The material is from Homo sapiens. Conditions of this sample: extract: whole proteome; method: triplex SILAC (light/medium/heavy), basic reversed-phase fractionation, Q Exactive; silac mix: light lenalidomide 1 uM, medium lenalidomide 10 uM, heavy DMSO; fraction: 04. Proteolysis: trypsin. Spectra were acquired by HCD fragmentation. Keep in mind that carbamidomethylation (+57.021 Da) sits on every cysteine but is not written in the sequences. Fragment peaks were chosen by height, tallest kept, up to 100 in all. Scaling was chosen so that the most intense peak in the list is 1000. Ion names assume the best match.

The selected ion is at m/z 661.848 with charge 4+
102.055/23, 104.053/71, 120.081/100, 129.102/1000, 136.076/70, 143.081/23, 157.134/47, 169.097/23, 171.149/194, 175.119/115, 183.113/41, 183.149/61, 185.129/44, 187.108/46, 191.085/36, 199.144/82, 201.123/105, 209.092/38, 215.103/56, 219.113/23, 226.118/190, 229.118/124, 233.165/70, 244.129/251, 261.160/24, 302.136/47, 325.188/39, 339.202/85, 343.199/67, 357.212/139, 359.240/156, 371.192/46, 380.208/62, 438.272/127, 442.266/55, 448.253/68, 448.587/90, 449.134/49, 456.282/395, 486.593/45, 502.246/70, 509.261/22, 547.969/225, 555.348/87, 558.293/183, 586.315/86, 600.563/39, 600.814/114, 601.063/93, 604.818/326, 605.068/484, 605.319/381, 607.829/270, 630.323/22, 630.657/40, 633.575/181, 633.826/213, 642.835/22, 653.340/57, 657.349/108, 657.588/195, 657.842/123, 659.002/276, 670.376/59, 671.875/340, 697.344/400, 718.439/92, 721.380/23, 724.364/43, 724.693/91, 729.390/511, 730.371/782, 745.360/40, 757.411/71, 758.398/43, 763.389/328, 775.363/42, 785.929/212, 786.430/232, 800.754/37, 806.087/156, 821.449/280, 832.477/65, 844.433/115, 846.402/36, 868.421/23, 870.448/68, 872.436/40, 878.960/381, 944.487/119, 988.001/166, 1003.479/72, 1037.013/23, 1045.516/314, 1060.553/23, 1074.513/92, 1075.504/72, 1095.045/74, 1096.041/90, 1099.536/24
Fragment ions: 102.055 (imm E), 104.053 (imm M), 157.134 (int. AL-CO), 171.149 (int. VV-CO), 175.119 (y1), 185.129 (int. AL), 187.108 (int. VD-CO), 199.144 (int. VV), 201.123 (a2), 215.103 (int. VD), 229.118 (b2), 244.129 (int. DK), 302.136 (int. VDS), 339.202 (b3-H2O), 343.199 (int. DKV), 357.212 (b3), 359.240 (y3), 380.208 (y6²⁺), 438.272 (b4-H2O), 442.266 (int. DKVV), 448.253 (y11³⁺), 448.587 (y11³⁺ isotope), 449.134 (int. DSMD), 456.282 (b4), 486.593 (y12³⁺), 502.246 (b9²⁺), 547.969 (y14³⁺), 555.348 (b5), 558.293 (y9²⁺), 586.315 (b16³⁺), 604.818 (y21⁴⁺), 605.068 (y21⁴⁺ isotope), 605.319 (y21⁴⁺ 2nd isotope), 607.829 (y10²⁺), 633.575 (y22⁴⁺), 633.826 (y22⁴⁺ isotope), 657.349 (precursor-H2O⁴⁺), 657.588 (precursor-NH3⁴⁺), 657.842 (precursor-NH3⁴⁺ isotope), 659.002 (y17³⁺), 670.376 (b6), 671.875 (y11²⁺), 697.344 (y18³⁺), 724.364 (b19³⁺), 724.693 (b19³⁺ isotope), 729.390 (y12²⁺), 730.371 (y19³⁺), 757.411 (b7), 763.389 (y20³⁺), 785.929 (y13²⁺), 786.430 (y13²⁺ isotope), 806.087 (y21³⁺), 821.449 (y14²⁺), 844.433 (y22³⁺), 870.448 (b8-H2O), 878.960 (b16²⁺), 944.487 (y16²⁺), 988.001 (y17²⁺), 1003.479 (b9), 1045.516 (y18²⁺), 1074.513 (b10), 1095.045 (y19²⁺)
Suggested sequence: LDKVVDSMDALDKVVQEREDALR (prob. 99%)
PTMs: none
Formula: C111H190N32O40S
Matched intensity: 79%
Species: Homo sapiens